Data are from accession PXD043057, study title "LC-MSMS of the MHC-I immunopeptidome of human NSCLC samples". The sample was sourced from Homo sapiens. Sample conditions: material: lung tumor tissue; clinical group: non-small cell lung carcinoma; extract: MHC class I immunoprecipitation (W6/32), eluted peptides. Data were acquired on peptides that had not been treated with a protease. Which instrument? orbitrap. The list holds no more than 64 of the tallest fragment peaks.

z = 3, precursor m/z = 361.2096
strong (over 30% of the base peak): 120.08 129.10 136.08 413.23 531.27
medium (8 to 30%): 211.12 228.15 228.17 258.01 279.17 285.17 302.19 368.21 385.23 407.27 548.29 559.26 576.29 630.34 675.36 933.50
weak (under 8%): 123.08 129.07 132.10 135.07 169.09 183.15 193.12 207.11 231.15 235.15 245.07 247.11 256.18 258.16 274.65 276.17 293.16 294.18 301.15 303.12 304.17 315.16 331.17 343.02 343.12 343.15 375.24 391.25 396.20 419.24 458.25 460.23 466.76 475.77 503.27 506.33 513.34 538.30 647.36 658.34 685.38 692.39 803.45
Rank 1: ARGQYVKFL
Match probability: 0.99
Also possible: none close
PTMs: none; Elemental formula: C51H80N14O12; Share of listed intensity explained: 52%; Cleavages seen: 7 of 8; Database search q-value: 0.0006; From protein: Acireductone dioxygenase (ADI1, Q9BV57); Stretches of unproven order: A1-R2
Assigned peaks: y1 = 132.10 | y2 = 279.17 | y3 = 407.27 | y4 = 506.33 | b2 = 228.15 | b3 = 285.17 | b4 = 413.23 | b5 = 576.29 | b6 = 675.36 | b7 = 803.45 | b8²⁺ = 475.77 | b2-NH3 = 211.12 | b4-NH3 = 396.20 | b5-NH3 = 559.26 | b6-NH3 = 658.34 | b8-NH3 = 933.50 | b8-H2O²⁺ = 466.76 | a4 = 385.23 | a5 = 548.29 | a6 = 647.36 | internal VK = 228.17 | internal KF = 276.17 | internal VKF = 375.24 | internal YVKF = 538.30 | immonium F = 120.08 | immonium Y = 136.08